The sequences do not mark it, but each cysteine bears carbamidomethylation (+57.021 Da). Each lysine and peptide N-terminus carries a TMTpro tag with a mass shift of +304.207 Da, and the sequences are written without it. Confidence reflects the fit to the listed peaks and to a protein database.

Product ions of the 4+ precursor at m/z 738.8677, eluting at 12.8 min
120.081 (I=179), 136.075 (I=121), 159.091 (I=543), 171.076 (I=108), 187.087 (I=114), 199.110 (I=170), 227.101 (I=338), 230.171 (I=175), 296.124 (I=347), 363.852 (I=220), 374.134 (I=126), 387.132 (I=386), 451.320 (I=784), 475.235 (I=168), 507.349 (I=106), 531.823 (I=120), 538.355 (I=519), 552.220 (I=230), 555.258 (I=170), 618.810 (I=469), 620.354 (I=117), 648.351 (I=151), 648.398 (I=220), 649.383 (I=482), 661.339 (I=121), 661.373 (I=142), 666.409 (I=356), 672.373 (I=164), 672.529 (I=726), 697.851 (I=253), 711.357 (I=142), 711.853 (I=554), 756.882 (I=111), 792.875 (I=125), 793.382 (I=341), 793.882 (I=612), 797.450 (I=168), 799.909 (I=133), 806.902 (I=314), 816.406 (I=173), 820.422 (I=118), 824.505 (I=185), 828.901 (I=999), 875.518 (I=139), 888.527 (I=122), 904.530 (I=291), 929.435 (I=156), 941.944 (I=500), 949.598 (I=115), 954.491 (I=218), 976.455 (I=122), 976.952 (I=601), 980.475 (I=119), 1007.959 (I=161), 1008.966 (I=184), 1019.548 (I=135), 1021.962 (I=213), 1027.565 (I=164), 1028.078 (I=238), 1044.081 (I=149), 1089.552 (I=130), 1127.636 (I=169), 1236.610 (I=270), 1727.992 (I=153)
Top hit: DDRDSPVFWYAPECLMQSK
Probability: 99%
Modifications: only the fixed ones | Chemical formula: C119[13C]14H200N28[15N]4O39S2 | Mass error: -0.9 ppm | Explained intensity: 50% | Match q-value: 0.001 | Stretches of unproven order: D1-V7, P12-E13
Fragment matches:
ion	m/z
b11 2+	828.901
y1	451.320
b10 2+ isotope	793.882
b9 2+	711.853
imm. W	159.091
y2	538.355
b13 2+	941.944
y3-NH3	649.383
b8 2+	618.810
int(PEC)	387.132
y3	666.409
b10 2+	793.382
int(PE)	227.101
b8	1236.610
y3-H2O	648.398
b14 2+	1021.962
imm. F	120.081
y4	797.450
b7	1089.552
imm. Y	136.075
y10-H2O 2+	756.882

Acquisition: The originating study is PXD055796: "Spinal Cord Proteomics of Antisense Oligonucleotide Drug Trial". The sample was sourced from Homo sapiens. Recorded for this sample: run type: fraction series; material: spinal cord tissue; extract: high-pH reversed-phase peptide fraction; fraction: 86. Proteins were subjected to digestion with trypsin. MS/MS on Orbitrap Astral, fragmentation by HCD.